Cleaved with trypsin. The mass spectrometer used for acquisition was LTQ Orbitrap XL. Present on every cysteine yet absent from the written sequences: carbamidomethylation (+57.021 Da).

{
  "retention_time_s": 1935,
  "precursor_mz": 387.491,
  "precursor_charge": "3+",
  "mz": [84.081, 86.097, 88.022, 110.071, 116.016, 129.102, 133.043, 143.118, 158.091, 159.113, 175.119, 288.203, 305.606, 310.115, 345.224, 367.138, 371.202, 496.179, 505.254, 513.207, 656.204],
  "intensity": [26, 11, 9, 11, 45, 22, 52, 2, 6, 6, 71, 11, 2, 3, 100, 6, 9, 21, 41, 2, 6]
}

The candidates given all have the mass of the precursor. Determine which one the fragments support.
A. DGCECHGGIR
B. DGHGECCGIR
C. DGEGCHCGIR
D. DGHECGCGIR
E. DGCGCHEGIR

Candidate B.

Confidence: 0.99
Annotation:
- 86.097: Imm-L/I
- 110.071: Imm-H
- 133.043: Imm-C(cam)
- 158.091: y1-NH3
- 175.119: y1
- 288.203: y2
- 310.115: b3
- 345.224: y3
- 367.138: b4
- 496.179: b5
- 505.254: y4
- 656.204: b6